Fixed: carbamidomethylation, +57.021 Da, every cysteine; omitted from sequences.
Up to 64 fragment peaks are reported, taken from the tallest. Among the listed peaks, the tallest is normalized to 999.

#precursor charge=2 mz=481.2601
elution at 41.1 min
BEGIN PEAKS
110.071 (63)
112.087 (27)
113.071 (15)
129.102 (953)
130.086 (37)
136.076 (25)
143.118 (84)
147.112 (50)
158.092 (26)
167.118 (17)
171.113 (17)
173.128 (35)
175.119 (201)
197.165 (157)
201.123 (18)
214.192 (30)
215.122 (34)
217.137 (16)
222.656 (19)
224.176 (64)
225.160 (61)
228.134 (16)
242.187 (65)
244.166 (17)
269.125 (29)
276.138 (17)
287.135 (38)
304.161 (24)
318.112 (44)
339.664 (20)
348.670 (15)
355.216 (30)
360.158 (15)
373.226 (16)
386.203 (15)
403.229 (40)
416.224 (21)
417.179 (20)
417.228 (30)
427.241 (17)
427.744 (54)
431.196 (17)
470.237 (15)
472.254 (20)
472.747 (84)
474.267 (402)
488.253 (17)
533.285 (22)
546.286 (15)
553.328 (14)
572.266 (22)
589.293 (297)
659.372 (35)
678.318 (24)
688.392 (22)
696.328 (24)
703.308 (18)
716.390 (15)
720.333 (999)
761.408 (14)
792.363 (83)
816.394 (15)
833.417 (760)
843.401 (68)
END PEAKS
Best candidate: KLMDAVER (0.99)
Calculated mass: 960.5063 Da
Precursor error: -0.6 ppm
Bond coverage: 7 of 7
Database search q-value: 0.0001
Protein match: Beta sliding clamp (dnaN, A0A857DEU1)
Residues: 259-266
Species: Dehalobacter restrictus
Measured neutral mass: 960.506 Da
Order taken from the database: none
Labelled peaks: imm(R-17) (112.087), int. AV-28 (143.118), y1-17 (158.092), int. AV (171.113), y1 (175.119), a2 (214.192), b2-18 (224.176), b2-17 (225.160), b2 (242.187), y2-17 (287.135), y2 (304.161), int. MDA (318.112), b3-18 (355.216), int. LMD (360.158), b3 (373.226), y3-17 (386.203), y3 (403.229), int. MDAV (417.179), int. LMDA (431.196), precursor-18^2 (472.254), precursor-17^2 (472.747), y4 (474.267), b4 (488.253), y5-17 (572.266), y5 (589.293), y6-17 (703.308), y6 (720.333), y7-17 (816.394), y7 (833.417)

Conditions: The biological material was derived from Dehalobacter restrictus. Protease: trypsin. Instrument used: Orbitrap Exploris 480. Fragmentation used: HCD.